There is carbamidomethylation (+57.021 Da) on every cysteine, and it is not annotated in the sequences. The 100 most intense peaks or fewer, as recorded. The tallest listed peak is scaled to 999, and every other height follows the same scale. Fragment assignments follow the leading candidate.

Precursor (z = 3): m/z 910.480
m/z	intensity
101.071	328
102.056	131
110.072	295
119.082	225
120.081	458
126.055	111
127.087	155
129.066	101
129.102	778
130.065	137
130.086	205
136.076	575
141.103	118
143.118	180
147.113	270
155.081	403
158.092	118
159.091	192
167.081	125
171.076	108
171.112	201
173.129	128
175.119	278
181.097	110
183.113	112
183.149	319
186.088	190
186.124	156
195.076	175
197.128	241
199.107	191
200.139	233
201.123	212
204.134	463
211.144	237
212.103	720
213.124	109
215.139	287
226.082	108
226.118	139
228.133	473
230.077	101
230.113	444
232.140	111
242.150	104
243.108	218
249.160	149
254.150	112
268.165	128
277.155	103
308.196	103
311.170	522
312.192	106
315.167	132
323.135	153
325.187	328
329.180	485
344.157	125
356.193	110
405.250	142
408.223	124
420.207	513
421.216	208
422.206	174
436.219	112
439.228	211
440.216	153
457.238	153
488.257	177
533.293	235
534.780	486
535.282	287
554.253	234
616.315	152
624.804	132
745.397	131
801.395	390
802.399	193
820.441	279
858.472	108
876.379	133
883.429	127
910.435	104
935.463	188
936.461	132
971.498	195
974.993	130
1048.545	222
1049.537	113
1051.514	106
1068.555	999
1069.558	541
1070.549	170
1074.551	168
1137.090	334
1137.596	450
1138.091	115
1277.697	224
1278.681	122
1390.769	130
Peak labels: immonium Q at 101.071; immonium E at 102.056; y1-H2O at 129.102; y1-NH3 at 130.086; y1 at 147.113; y2-H2O at 186.124; a3 at 200.139; y2 at 204.134; b3 at 228.133; b4-H2O at 311.170; y3-H2O at 315.167; int(PNI) at 325.187; b4 at 329.180; y4 at 420.207; b5-H2O at 439.228; b5-NH3 at 440.216; b5 at 457.238; y5 at 533.293; int(PNIND) at 554.253; y8 at 820.441; y9 at 935.463; y9 iso1 at 936.461; y18^2+ at 974.993; y10 at 1048.545; y21^2+ at 1137.090; y21^2+ iso1 at 1137.596; y21^2+ iso2 at 1138.091; y12 at 1277.697; y13 at 1390.769
Sequences that fit: {"GGITQPNINDSLEITKLDSSIISEGK": "almost certain"}
Mods: none | Explained intensity: 36% | From protein: Cell division cycle protein 27 homolog (CDC27, P30260) | Position in protein: 416-441 | Taxon: Homo sapiens | Measured neutral mass: 2728.418 Da | Order not fixed by the main ion series: G1-I3, P6-I8, N9-E13, T15-K16, S19-I21, S23-E24

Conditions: Organism(s): Homo sapiens. Proteins were proteolysed with trypsin. Frag. method: HCD.